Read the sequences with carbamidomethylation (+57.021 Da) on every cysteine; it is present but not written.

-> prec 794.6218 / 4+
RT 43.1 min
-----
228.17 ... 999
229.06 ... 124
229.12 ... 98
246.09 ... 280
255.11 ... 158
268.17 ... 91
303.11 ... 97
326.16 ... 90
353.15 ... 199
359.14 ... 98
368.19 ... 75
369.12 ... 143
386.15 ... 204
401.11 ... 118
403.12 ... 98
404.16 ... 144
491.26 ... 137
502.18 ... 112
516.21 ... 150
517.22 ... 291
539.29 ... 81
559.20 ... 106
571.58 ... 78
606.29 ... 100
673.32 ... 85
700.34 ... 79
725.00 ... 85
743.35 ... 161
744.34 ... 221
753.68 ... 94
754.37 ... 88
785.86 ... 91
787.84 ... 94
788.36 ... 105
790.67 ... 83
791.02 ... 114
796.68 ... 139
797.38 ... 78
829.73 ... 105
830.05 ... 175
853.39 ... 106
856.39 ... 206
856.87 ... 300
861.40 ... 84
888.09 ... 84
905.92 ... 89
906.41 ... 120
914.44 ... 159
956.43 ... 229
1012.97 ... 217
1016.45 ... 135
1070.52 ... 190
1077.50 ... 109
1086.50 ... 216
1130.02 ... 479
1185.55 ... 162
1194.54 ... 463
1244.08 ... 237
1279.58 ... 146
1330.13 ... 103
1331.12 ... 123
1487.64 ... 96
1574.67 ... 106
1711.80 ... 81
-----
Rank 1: MNGTLTAVESFLTVHSGPEGMCIHDGTWK, probability 99%
Mods: only the fixed ones
Chemical formula: C137H211N37O44S3
Calculated monoisotopic mass: 3174.4573 Da
Mass error: +0.3 ppm
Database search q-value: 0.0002
Observed mass: 3174.458 Da
Marked peaks: 229.06 (b_2-NH3), 229.12 (int(VE)), 246.09 (b_2), 303.11 (b_3), 386.15 (b_4-H2O), 404.16 (b_4), 491.26 (y_4), 606.29 (y_5), 743.35 (y_6), 753.68 (y_20(3+)), 787.84 (y_14(2+)), 796.68 (y_21(3+)), 829.73 (y_22(3+)), 853.39 (y_23(3+)), 956.43 (y_17(2+)), 1012.97 (y_18(2+)), 1016.45 (y_8), 1077.50 (y_19-H2O(2+)), 1086.50 (y_19(2+)), 1130.02 (y_20(2+)), 1185.55 (y_21-H2O(2+)), 1194.54 (y_21(2+)), 1244.08 (y_22(2+)), 1279.58 (y_23(2+)), 1330.13 (y_24(2+)), 1487.64 (y_13), 1574.67 (y_14)

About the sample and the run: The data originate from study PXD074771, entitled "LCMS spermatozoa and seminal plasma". The sample was sourced from Equus caballus. The digest was prepared with trypsin. Peptides were fragmented with HCD and the spectra were recorded on Q Exactive HF.